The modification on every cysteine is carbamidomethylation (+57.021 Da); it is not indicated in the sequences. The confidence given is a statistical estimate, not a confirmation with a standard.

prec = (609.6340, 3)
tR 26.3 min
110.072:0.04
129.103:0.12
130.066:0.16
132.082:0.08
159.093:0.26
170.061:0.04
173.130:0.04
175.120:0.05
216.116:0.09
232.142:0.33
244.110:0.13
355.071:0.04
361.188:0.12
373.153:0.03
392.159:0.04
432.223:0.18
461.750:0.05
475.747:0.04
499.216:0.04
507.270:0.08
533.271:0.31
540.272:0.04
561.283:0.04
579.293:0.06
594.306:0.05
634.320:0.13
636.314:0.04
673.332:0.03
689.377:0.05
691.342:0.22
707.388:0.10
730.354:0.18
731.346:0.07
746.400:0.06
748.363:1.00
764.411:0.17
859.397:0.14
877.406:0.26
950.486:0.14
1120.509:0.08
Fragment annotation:
* 748.363 = y8
* 232.142 = y2
* 533.271 = y5
* 877.406 = y9
* 159.093 = W immonium
* 691.342 = y7
* 432.223 = y4
* 730.354 = y8-H2O
* 764.411 = b8
* 950.486 = b9
* 859.397 = y9-H2O
* 634.320 = y6
* 244.110 = GW internal
* 361.188 = y3
* 707.388 = b7
* 216.116 = GW-CO internal
* 507.270 = b5
* 1120.509 = y11
* 579.293 = PSHSLG internal
* 746.400 = b8-H2O
* 689.377 = b7-H2O
* 594.306 = b6
* 175.120 = y1
* 110.072 = H immonium
* 475.747 = b9++
* 540.272 = b10++
* 373.153 = GWE internal
* 673.332 = y7-H2O
Possible identities:
1. KGPSHSLGWEGGTTAEGR: 0.99
Mods: none
Explained intensity: 85%
Bond coverage: 13 of 17
From protein: Coiled-coil domain-containing protein 107 (CCDC107, Q8WV48)
Residues: 259-276
Organism: Homo sapiens
Observed mass: 1825.880 Da
Residues the ladder does not order: K1-H5

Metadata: This sample is of Homo sapiens origin. Fragmentation | HCD.